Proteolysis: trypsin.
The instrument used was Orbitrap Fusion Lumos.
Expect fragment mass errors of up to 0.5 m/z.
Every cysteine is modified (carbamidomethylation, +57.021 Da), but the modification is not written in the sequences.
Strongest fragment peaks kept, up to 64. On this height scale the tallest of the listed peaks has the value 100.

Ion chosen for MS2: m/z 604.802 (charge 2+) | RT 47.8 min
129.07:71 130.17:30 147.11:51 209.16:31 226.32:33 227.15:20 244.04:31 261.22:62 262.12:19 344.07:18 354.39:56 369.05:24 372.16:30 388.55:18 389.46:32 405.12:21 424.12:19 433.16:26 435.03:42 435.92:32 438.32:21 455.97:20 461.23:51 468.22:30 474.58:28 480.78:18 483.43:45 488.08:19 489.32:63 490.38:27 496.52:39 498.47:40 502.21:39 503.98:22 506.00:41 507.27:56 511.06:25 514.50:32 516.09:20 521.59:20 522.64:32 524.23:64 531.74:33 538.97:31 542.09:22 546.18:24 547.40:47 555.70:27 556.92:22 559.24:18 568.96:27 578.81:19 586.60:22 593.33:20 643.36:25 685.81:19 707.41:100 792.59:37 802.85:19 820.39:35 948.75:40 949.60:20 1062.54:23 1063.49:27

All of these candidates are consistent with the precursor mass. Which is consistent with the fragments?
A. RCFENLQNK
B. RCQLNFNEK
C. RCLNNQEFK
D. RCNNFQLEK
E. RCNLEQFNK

A; RCFENLQNK.

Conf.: 0.95
Interpreted peaks:
b5 707.41
a1 or y1-H2O 129.07
y2 261.22
b5^2 354.39
y1 147.11
y4 502.21
b6 820.39
y3 389.46
b8 1062.54
b4 593.33